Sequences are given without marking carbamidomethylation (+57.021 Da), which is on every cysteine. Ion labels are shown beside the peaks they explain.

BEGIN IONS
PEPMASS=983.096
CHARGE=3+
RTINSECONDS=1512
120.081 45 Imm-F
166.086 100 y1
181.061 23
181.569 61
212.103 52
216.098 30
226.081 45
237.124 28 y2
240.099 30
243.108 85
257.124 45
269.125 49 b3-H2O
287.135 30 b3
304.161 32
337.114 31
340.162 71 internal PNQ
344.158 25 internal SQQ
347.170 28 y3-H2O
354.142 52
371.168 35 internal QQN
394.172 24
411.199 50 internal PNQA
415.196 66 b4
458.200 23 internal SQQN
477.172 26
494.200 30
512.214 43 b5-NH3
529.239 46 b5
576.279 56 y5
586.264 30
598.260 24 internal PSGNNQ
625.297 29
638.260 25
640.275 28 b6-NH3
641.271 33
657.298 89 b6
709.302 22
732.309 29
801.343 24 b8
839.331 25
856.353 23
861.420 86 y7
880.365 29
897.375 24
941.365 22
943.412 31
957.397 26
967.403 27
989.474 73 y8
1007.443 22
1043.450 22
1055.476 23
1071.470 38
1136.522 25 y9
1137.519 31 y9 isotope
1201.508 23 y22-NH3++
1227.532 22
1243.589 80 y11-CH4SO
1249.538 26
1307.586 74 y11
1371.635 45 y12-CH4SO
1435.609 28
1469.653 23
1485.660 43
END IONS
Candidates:
1. ASQQNQSGPSGNNQNQGNM[Oxidation]QREPNQAF [0.90]
Modified residues: oxidation on M19 | Chemical formula: C115H179N43O47S | Theoretical neutral mass: 2946.2659 Da | Matched intensity: 52% | Cleavages seen: 12 of 26 | Protein's organism: Homo sapiens | Order taken from the database: A1-Q3, S7-G8, P9-Q16, G17-N18, R21-E22, P23-Q25

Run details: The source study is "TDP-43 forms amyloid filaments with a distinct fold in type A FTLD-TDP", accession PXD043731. Material from Homo sapiens was analysed. For digestion, chymotrypsin was used. The peptide ions were fragmented by HCD; the mass spectrometer was Orbitrap Eclipse.